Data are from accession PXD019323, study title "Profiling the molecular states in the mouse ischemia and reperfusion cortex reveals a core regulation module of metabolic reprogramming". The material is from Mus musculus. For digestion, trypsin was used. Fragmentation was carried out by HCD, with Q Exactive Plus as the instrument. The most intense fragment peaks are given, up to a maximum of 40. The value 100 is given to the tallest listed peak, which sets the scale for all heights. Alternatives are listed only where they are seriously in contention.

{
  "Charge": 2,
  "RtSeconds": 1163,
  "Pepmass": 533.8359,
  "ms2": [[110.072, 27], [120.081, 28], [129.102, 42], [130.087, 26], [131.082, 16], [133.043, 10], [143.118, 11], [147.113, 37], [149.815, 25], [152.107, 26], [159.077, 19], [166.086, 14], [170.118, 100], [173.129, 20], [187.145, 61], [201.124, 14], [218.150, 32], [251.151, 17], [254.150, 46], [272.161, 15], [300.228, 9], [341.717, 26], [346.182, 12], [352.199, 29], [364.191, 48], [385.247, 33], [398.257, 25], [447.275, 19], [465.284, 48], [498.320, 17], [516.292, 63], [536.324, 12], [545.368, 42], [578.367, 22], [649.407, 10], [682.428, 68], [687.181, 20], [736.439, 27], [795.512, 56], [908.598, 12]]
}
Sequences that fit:
1) ASILHK(+86.04)IAK (90%)
Modified residues: hydroxyisobutyrylation on K6
Explained intensity: 60%
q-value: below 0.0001
Protein: Sodium/potassium/calcium exchanger 2 (Slc24a2, Q8BUN9)
Residues: 384-392
Taxon: Mus musculus
Precursor neutral mass: 1065.657 Da
Stretches of unproven order: none
Identified fragments: 147.113 y1, 218.150 y2, 545.368 y4, 682.428 y5, 341.717 y5²⁺, 795.512 y6, 398.257 y6²⁺, 908.598 y7, 498.320 y8²⁺, 159.077 b2, 272.161 b3, 385.247 b4, 736.439 b6, 129.102 y1-H2O, 130.087 y1-NH3, 201.124 y2-NH3, 254.150 b3-H2O, 131.082 a2, 251.151 LH internal, 352.199 HK(+86.04) internal, 465.284 LHK(+86.04) internal, 536.324 HK(+86.04)IA internal, 578.367 ILHK(+86.04) internal, 110.072 H immonium